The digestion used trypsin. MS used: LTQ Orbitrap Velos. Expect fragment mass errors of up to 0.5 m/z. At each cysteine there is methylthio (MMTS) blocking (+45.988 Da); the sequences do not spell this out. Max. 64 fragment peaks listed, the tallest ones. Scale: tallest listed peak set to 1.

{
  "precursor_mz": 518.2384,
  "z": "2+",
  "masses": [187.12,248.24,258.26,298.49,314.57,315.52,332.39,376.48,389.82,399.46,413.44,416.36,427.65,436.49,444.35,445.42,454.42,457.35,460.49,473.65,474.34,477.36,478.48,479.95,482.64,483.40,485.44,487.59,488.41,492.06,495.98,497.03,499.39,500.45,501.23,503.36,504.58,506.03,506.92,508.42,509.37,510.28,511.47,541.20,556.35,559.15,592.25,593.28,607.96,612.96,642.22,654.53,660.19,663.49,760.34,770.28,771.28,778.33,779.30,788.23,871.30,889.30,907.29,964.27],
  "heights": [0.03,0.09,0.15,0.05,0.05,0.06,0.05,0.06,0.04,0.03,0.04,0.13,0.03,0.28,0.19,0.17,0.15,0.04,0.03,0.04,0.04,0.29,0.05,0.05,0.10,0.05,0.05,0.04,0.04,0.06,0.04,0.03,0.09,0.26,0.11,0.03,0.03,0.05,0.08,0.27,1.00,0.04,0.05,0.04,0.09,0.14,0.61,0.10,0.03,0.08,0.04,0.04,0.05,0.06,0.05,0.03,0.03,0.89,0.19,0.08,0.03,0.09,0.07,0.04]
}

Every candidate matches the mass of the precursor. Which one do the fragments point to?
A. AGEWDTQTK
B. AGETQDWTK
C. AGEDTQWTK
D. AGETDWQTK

Option A.

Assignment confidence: 0.99
Identified fragments: 248.24 (y2), 258.26 (b3), 444.35 (b4), 454.42 (y7++), 477.36 (y4), 478.48 (y4 13C), 482.64 (y8++), 509.37 (precursor-H2O++), 541.20 (b5-H2O), 559.15 (b5), 592.25 (y5), 593.28 (y5 13C), 642.22 (b6-H2O), 660.19 (b6), 770.28 (b7-H2O), 778.33 (y6), 779.30 (y6 13C), 788.23 (b7), 871.30 (b8-H2O), 889.30 (b8), 907.29 (y7), 964.27 (y8)